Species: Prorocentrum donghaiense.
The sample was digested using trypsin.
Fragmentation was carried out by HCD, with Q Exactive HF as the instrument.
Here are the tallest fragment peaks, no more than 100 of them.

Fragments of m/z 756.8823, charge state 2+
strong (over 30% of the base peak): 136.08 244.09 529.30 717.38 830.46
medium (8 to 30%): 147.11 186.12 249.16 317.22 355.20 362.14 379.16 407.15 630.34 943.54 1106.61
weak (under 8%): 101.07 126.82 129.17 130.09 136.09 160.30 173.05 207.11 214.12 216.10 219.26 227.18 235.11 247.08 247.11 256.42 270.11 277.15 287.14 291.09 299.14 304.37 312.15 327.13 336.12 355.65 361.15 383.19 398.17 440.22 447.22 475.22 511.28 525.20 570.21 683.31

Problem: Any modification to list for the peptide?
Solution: The answer is no.

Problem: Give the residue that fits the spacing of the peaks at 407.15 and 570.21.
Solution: The two peaks differ by 163.06; this matches tyrosine (Y), residue mass 163.06.

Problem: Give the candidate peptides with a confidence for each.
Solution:
1. GDAYYLISTPDGIK [almost certain, 99%]

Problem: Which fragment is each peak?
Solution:
130.09 y1-NH3
136.08 imm Y
147.11 y1
173.05 b2
207.11 AY-CO internal
216.10 a3
227.18 LI internal
235.11 AY internal
244.09 b3
249.16 YL-CO internal
270.11 PDG internal
277.15 YL internal
299.14 YY-CO internal
317.22 y3
327.13 YY internal
379.16 a4
383.19 PDGI internal
398.17 AYY internal
407.15 b4
529.30 y5
570.21 b5
630.34 y6
717.38 y7
830.46 y8
943.54 y9
1106.61 y10

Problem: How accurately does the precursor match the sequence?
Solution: Using the theoretical m/z of 756.8827, one obtains an error of -0.5 ppm.

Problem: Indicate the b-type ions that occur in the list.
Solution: b2, b3, b4 and b5.

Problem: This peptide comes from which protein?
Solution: plastoquinol--plastocyanin reductase (PCOR1329_LOCUS63787, A0ABN9W3R8, Prorocentrum cordatum), residues 3231 to 3244; the same sequence is also encoded elsewhere (other genes: 5).

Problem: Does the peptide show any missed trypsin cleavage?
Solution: The peptide contains none.